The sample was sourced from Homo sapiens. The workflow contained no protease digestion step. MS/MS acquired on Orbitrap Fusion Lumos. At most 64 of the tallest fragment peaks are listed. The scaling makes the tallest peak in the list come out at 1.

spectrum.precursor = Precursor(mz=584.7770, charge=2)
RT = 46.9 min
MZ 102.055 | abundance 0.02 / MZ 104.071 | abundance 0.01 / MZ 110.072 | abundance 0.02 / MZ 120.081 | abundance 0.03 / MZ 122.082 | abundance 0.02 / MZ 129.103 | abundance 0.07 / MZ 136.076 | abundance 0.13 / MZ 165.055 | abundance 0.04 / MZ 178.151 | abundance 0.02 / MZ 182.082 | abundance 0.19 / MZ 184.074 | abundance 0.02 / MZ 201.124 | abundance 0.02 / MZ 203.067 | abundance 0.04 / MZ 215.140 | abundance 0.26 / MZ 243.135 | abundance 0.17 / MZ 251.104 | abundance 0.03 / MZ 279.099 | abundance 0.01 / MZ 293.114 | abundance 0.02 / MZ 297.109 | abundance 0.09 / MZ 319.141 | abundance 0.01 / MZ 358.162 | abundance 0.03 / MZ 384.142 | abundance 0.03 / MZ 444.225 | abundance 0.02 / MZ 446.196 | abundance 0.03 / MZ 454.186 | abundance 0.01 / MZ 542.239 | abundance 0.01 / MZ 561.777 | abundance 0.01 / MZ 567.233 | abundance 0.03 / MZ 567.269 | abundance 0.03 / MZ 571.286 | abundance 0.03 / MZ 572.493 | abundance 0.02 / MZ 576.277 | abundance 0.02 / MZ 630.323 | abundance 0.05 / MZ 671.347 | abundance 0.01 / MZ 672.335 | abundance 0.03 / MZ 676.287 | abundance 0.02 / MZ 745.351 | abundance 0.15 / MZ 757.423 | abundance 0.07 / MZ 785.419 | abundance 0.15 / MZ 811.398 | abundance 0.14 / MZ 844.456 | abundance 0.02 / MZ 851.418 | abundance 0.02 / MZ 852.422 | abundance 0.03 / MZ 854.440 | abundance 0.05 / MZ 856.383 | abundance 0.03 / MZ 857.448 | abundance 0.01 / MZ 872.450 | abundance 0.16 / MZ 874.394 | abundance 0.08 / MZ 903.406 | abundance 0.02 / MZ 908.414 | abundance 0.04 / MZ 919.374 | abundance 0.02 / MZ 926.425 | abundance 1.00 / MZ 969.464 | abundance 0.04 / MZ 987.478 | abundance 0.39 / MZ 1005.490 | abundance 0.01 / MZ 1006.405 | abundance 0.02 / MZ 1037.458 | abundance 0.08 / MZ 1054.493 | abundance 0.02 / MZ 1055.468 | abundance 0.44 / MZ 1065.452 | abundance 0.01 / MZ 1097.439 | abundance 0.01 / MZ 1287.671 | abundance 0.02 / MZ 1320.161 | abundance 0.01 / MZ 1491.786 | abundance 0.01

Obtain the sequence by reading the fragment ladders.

The neutral mass is 1167.539 Da for the 2+ precursor at m/z 584.7770.

y ions in order from the C-terminus, measured from water plus a proton (19.018):
y1 182.082: +163.064 = Y
y2 297.109: +115.027 = D
y3 384.142: +87.033 = S
y ion 811.398: +427.256 = a gap of unknown composition
y ion 926.425: +115.027 = D
y ion 1055.468: +129.043 = E
The whole peptide (MH+) lies 113.08 above the last y ion, matching L/I

b series | from N-terminus | start H+ (1.007):
b2 243.135: +242.128 = a mass that would fit E + L/I, or K + N
b3 358.162: +115.027 = D
b5 571.286: +213.124 = a mass that would fit G + R, or N + V
b6 672.335: +101.049 = T
b7 785.419: +113.084 = L/I
b8 872.450: +87.031 = S
b9 987.478: +115.028 = D
Last b ion to MH+ minus water: 163.06 = Y

These steps get as far as LED[213.124]TLSDY, leaving the gaps open. L stands for leucine or isoleucine, which have the same mass.

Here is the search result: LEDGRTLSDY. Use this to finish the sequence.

213.124: GR, 213.123 by calculation
Calculated mass 1167.541 Da; observed 1167.539 Da.

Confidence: confident, 99%
Fragment matches: y1 at 182.082 | y2 at 297.109 | y3 at 384.142 | y7 at 811.398 | y8 at 926.425 | y9 at 1055.468 | b2 at 243.135 | b3 at 358.162 | b5 at 571.286 | b6 at 672.335 | b7 at 785.419 | b8 at 872.450 | b9 at 987.478 | y2-H2O at 279.099 | y8-H2O at 908.414 | y9-H2O at 1037.458 | b8-H2O at 854.440 | b9-H2O at 969.464 | a2 at 215.140 | a7 at 757.423 | a8 at 844.456 | int. LS at 201.124 | int. SD at 203.067 | E immonium at 102.055 | Y immonium at 136.076